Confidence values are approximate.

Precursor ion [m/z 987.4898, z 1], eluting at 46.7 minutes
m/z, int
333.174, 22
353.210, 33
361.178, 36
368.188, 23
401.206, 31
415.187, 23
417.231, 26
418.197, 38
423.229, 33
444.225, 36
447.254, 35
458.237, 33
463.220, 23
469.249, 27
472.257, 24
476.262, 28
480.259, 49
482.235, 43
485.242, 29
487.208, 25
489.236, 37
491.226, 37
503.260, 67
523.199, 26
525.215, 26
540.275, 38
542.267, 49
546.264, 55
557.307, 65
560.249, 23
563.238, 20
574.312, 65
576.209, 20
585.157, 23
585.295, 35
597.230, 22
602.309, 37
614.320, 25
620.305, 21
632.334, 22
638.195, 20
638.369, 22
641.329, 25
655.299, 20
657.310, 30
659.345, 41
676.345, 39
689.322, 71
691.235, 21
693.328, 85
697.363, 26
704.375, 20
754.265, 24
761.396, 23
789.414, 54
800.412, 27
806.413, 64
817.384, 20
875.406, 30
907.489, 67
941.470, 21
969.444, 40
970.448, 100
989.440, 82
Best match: IGQFGVGFY [firm]
Theoretical neutral mass: 986.4862 Da
Mass error: -3.7 ppm
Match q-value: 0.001
Annotated peaks: 485.242 y4, 503.260 b5, 542.267 y5, 585.295 b6-NH3, 641.329 b7-H2O, 659.345 b7, 689.322 y6, 806.413 b8, 817.384 y7, 970.448 p-NH3

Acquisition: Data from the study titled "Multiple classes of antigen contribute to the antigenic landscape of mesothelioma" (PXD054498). Species of origin: Homo sapiens. Sample details: material: pleural effusion cells; clinical group: epithelioid malignant pleural mesothelioma; extract: HLA class I peptides (W6/32 immunoprecipitation). The peptides were measured without protease digestion. Run on Bruker Daltonics timsTOF series.